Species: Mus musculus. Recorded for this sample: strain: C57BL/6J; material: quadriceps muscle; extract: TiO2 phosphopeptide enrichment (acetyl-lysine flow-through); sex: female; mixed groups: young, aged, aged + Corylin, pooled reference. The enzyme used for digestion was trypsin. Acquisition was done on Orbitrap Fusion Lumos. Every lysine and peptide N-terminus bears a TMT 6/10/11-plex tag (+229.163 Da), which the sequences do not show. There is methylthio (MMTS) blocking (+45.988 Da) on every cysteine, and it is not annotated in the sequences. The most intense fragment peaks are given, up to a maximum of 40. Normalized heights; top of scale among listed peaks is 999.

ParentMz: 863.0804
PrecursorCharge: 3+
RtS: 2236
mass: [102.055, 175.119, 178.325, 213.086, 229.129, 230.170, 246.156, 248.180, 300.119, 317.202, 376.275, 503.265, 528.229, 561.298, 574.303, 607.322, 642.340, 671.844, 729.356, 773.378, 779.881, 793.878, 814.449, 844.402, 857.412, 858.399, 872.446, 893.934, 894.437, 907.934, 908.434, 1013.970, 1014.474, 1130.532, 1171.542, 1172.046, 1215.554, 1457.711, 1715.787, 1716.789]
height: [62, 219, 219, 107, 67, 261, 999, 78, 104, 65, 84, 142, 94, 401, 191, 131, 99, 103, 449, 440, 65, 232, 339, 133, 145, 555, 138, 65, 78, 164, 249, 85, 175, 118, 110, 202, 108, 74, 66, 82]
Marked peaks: imm(E) 102.055, y1 175.119, int PD 213.086, y2-NH3 229.129, cleaved tag 230.170, y2 246.156, int PDS 300.119, b1 317.202, b3 503.265, int PDSID 528.229, y5 561.298, b10^2 607.322, b4-NH3 642.340, b11^2 671.844, b12^2 729.356, y7 773.378, b13^2 793.878, precursor-NH3^3 857.412, b14^2 858.399, y8 872.446, b15^2 907.934, b15^2 iso1 908.434, b17^2 1013.970, b17^2 iso1 1014.474, y10 1130.532, b20^2 1171.542, b20^2 iso1 1172.046, b12 1457.711, b14 1715.787, b14 iso1 1716.789
Rank 1: SGERPVTAGEEDEEVPDSIDAR, probability 0.99
Modifications: only the fixed ones | Elemental formula: C103[13C]4H172N29[15N]O44 | Precursor error: -2.1 ppm | Bond coverage: 11 of 21 | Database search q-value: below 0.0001 | Protein match: Cytosolic iron-sulfur assembly component 2B (Ciao2b, Q9D187) | Residues: 23-44 | Observed mass: 2586.219 Da